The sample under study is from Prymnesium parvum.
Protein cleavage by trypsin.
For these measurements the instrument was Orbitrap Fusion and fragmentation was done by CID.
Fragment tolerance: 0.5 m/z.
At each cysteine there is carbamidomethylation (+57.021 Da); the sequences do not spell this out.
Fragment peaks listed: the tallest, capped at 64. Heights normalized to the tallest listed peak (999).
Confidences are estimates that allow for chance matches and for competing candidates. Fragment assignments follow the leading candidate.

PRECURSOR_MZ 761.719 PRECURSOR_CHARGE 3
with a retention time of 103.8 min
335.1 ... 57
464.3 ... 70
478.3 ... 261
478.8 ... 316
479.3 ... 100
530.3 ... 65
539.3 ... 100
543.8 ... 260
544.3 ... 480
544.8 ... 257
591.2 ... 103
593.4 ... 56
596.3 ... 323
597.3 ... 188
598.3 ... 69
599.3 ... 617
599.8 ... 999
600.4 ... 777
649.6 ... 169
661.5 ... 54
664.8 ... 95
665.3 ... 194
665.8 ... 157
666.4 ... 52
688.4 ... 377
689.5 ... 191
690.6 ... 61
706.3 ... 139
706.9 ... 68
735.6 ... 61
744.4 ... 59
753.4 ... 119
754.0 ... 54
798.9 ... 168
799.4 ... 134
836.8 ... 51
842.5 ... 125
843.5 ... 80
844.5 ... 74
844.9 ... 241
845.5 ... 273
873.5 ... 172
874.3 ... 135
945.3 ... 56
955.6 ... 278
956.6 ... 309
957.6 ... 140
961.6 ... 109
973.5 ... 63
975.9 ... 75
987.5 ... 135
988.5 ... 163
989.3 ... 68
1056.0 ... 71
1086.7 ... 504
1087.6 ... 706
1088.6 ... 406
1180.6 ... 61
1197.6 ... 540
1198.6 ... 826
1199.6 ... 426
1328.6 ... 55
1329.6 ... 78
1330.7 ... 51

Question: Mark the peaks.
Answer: y2 (335.1) | y4 (539.3) | y5 (596.3) | y7 (873.5) | y8 (987.5) | y10 (1197.6) | y10++ (599.3) | y11 (1328.6) | y11++ (665.3) | y18++ (988.5) | b7 (688.4) | b9 (842.5) | b10 (955.6) | b10++ (478.3) | b11 (1086.7) | b11++ (543.8) | b14++ (706.3) | b16++ (844.9) | y3-H2O (464.3) | y10-NH3 (1180.6) | b15-H2O++ (754.0) | b7 13C (689.5) | b9 13C (843.5)

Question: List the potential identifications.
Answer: GIHAPVLPGIMPINNYGGFCR 99%

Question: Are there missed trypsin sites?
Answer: None.

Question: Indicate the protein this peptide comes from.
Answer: Adenosylhomocysteinase (AB1Y20_002064, A0AB34J6W0), residues 279 to 299.

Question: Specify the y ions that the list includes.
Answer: y2, y4, y5, y7, y8, y10, y11 and y18.

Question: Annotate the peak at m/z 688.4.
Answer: That's b7 at m/z 688.4, in other words the first 7 residues (GIHAPVL), charge 1+.